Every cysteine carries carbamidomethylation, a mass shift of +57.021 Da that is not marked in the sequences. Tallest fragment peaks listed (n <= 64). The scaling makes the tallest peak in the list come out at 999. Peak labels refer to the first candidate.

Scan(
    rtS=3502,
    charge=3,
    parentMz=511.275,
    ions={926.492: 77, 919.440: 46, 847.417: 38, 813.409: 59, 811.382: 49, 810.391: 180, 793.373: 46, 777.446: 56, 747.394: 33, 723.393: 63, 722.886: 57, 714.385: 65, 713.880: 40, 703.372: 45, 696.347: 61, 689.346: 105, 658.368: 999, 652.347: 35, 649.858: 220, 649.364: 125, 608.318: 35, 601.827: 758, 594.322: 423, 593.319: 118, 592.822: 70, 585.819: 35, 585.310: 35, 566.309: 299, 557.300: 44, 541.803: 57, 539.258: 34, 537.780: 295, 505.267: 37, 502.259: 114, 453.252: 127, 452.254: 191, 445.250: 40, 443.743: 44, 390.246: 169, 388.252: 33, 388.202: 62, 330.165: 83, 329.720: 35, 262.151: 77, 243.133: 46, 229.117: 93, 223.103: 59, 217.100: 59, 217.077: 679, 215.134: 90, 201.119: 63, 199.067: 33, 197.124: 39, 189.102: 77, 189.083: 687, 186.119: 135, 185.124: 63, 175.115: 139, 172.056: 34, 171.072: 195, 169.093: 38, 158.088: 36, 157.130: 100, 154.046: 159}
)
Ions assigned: {"390.246": "y3 +RSK", "505.267": "y4 +D", "747.394": "y6 +EI", "452.254": "y7^2 +R", "566.309": "y9^2 +ID", "601.827": "y10^2 +A", "658.368": "y11^2 +L", "722.886": "y12^2 +E", "330.165": "b3 +SEL", "443.743": "y7-17^2", "557.300": "y9-18^2", "592.822": "y10-18^2", "593.319": "y10-17^2", "649.364": "y11-18^2", "649.858": "y11-17^2", "713.880": "y12-18^2", "714.385": "y12-17^2", "723.393": "y12^2 isotope"}
Match: SELAIDREIDRSK
Confidence: very strong
Mods: none
Calculated mass: 1530.8002 Da
Intensity explained: 40%
Bonds covered: 8 of 12
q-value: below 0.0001
Organism: Ruegeria pomeroyi
Measured neutral mass: 1530.803 Da

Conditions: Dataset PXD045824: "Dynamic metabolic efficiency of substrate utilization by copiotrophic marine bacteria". Species listed for the study: Alteromonas macleodii and Ruegeria pomeroyi DSS-3. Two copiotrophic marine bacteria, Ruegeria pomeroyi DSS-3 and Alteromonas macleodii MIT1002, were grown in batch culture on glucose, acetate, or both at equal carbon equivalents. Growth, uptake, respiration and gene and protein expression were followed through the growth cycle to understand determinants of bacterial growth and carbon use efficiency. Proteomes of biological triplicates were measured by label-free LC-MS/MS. Conditions of this sample: strain: DSS-3; material: cells; medium: acetate. The proteins had been digested by trypsin. Instrument = Orbitrap Fusion.